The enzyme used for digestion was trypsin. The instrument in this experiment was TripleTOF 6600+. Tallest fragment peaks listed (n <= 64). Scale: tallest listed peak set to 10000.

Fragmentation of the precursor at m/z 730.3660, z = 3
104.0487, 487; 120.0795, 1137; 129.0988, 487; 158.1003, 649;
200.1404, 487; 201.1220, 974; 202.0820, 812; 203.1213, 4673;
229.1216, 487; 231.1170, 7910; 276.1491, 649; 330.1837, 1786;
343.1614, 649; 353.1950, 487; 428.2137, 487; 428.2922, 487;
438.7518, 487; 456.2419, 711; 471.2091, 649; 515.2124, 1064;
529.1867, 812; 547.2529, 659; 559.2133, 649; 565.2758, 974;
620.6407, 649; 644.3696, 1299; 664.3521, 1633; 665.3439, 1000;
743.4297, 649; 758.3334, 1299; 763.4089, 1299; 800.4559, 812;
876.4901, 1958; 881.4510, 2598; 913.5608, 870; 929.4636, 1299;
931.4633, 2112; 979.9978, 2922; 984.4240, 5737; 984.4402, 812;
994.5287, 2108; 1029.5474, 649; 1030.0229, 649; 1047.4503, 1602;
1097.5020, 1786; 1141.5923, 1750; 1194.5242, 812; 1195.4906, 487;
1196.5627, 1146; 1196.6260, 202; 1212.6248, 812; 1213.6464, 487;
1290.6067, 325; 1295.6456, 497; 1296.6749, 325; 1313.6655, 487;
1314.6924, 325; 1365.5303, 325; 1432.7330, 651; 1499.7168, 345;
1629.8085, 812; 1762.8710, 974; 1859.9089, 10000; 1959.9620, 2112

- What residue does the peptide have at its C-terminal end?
  Arginine, i.e. R.

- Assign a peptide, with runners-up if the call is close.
  MVVPSSGVHVVLPEYYC[Carbamidomethyl]PR
Match probability: 99%
Alternatives: none

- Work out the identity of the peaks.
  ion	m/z
y5	758.3334
y7 +PE	984.4240
y8 +L	1097.5020
y9 +V	1196.5627
y10 +V	1295.6456
y15	1762.8710
y16 +P	1859.9089
y16(3+)	620.6407
y17(2+) +V	979.9978
y18(2+) +V	1029.5474
b2 +MV	231.1170
b3 +V	330.1837
a2	203.1213
PSSGV internal	428.2137
PSSGVH internal	565.2758